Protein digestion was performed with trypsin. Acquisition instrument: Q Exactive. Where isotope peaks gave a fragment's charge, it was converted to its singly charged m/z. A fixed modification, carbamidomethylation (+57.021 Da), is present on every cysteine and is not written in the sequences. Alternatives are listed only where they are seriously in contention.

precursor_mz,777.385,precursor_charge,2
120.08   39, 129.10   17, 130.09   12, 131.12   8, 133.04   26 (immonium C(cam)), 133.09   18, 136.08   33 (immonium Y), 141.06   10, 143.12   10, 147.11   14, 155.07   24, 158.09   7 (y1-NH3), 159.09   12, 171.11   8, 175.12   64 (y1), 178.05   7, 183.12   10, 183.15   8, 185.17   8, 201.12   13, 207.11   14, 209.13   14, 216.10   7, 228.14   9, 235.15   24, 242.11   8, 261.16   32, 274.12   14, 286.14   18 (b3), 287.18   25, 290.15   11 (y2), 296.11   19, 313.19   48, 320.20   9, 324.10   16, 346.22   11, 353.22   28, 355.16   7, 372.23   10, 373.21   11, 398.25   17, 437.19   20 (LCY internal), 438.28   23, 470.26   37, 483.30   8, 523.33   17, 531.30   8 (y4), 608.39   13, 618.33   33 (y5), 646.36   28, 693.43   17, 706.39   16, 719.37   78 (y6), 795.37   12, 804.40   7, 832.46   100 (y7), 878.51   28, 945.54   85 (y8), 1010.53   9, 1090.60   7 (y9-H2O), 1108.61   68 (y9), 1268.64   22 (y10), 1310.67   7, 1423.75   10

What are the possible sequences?
GDLCYLLTSQIDR
Probability correct: 0.99

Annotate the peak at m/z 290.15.
The signal at m/z 290.15 corresponds to y2, namely the last 2 residues (DR), charge 1+.

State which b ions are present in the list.
b3.